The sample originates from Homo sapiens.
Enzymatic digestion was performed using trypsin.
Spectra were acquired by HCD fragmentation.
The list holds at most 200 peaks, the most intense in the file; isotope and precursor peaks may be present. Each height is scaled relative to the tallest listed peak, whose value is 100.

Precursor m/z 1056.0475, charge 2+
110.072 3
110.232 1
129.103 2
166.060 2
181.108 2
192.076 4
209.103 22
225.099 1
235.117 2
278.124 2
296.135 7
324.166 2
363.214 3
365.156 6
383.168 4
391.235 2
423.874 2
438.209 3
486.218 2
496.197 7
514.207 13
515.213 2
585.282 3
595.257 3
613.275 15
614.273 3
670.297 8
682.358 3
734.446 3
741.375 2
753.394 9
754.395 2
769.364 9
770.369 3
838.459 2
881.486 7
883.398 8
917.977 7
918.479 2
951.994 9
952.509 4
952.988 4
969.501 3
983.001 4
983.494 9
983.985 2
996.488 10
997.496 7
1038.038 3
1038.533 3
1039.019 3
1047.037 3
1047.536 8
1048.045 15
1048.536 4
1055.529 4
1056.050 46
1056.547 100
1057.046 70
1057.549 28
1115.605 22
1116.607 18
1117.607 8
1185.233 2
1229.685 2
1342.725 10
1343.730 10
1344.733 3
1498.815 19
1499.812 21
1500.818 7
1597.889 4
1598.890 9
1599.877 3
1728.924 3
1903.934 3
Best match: AHSSMVGVNLPHKASGFLMK [almost certain]
Mods: none; Intensity explained: 86%; Bonds covered: 14 of 19; Precursor neutral mass: 2110.080 Da
Marked peaks: 391.24 is y3; 682.36 is y6; 753.39 is y7; 881.49 is y8; 1115.61 is y10; 1342.73 is y12; 1498.82 is y14; 1597.89 is y15; 1728.92 is y16; 951.99 is y18++; 209.10 is b2; 296.14 is b3; 383.17 is b4; 514.21 is b5; 613.28 is b6; 670.30 is b7; 769.36 is b8; 883.40 is b9; 996.49 is b10; 983.00 is b19++; 129.10 is y1-H2O; 278.12 is b3-H2O; 365.16 is b4-H2O; 496.20 is b5-H2O; 595.26 is b6-H2O; 181.11 is a2; 585.28 is a6; 1047.04 is precursor-H2O++; 1047.54 is precursor-NH3++; 1056.05 is precursor++; 225.10 is int. HS; 235.12 is int. PH; 363.21 is int. PHK; 110.07 is imm H; 515.21 is b5 13C; 614.27 is b6 13C; 754.40 is y7 13C; 770.37 is b8 13C; 997.50 is b10 13C; 1048.05 is precursor-NH3++ 13C; 1056.55 is precursor++ 13C; 1057.05 is precursor++ 13C2; 1057.55 is precursor++ 13C3; 1116.61 is y10 13C; 1117.61 is y10 13C2; 1343.73 is y12 13C; 1344.73 is y12 13C2; 1499.81 is y14 13C; 1500.82 is y14 13C2